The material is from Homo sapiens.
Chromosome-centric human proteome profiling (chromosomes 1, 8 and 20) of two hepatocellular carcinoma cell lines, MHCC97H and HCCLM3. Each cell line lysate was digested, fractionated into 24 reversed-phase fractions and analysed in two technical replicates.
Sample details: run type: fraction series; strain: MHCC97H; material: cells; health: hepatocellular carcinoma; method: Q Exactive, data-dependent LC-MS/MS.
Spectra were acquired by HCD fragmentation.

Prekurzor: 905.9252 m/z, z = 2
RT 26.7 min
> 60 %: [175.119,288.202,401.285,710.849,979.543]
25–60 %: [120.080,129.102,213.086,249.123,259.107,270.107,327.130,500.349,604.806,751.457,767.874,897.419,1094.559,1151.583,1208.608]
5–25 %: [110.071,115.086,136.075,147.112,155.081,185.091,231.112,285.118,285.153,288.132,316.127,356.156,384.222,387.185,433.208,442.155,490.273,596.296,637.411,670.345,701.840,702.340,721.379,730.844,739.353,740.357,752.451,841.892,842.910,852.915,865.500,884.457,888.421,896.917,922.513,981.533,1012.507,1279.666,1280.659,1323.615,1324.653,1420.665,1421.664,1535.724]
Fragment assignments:
175.119 → y1
288.202 → y2
401.285 → y3
500.349 → y4
637.411 → y5
751.457 → y7
865.500 → y8
922.513 → y9
979.543 → y10
490.273 → y10(2+)
1094.559 → y11
1151.583 → y12
1208.608 → y13
604.806 → y13(2+)
1323.615 → y14
1420.665 → y15
710.849 → y15(2+)
739.353 → y16(2+)
767.874 → y17(2+)
596.296 → y13-NH3(2+)
701.840 → y15-H2O(2+)
702.340 → y15-NH3(2+)
730.844 → y16-NH3(2+)
259.107 → b2-H2O
316.127 → b3-H2O
249.123 → a2
896.917 → parent-H2O(2+)
897.419 → parent-NH3(2+)
155.081 → int. GP
185.091 → int. PD-CO
213.086 → int. PD
270.107 → int. GPD
327.130 → int. GGPD
442.155 → int. PDGGD
110.071 → H immonium
120.080 → F immonium
1421.664 → y15 iso1
First choice: EFGGPDGGDGGNGGHVILR
Conf.: 99%
Close rivals: none in contention
Modified residues: none
Precursor error: -2.0 ppm
Matched intensity: 76%
From protein: Mitochondrial ribosome-associated GTPase 2 (MTG2, Q9H4K7)
Protein positions: 99-117
Organism: Homo sapiens
Residues the ladder does not order: E1-F2